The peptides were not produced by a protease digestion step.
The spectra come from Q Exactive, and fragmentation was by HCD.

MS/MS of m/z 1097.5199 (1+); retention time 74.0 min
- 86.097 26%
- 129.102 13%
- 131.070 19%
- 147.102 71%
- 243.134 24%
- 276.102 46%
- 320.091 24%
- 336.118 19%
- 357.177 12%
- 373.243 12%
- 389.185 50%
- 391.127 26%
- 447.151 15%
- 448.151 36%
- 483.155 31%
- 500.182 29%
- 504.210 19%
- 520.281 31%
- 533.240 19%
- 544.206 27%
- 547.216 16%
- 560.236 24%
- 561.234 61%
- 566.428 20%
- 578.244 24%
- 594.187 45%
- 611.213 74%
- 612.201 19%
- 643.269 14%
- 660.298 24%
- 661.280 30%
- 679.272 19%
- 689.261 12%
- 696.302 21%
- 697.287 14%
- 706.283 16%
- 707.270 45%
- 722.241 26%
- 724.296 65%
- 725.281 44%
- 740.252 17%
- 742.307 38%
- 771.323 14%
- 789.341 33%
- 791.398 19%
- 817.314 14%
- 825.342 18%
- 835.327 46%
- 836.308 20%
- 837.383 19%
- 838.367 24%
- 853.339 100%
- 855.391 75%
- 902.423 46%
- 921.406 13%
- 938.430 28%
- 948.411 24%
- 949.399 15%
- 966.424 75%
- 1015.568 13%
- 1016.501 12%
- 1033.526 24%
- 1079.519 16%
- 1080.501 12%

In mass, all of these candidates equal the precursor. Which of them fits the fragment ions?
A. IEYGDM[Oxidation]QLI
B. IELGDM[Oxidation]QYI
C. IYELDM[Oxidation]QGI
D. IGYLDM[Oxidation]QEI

Answer: A

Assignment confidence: secure
Ions assigned:
mz,ion
86.10,imm. L/I
243.13,b2+
320.09,int(GDM[Oxidation])
336.12,int(YGD)
373.24,y3+
389.19,int(M[Oxidation]QL)
391.13,int(DM[Oxidation]Q)
448.15,int(GDM[Oxidation]Q)
483.16,int(YGDM[Oxidation])
504.21,int(DM[Oxidation]QL)
520.28,y4+
560.24,b5-H2O+
578.24,b5+
661.28,b6-CH4SO+
697.29,a6+
707.27,b6-H2O+
725.28,b6+
789.34,b7-CH4SO+
791.40,y7-CH4SO+
825.34,a7+
835.33,b7-H2O+
836.31,b7-NH3+
837.38,y7-H2O+
838.37,y7-NH3+
853.34,b7+
855.39,y7+
902.42,b8-CH4SO+
938.43,a8+
948.41,b8-H2O+
949.40,b8-NH3+
966.42,b8+
1033.53,precursor-CH4SO+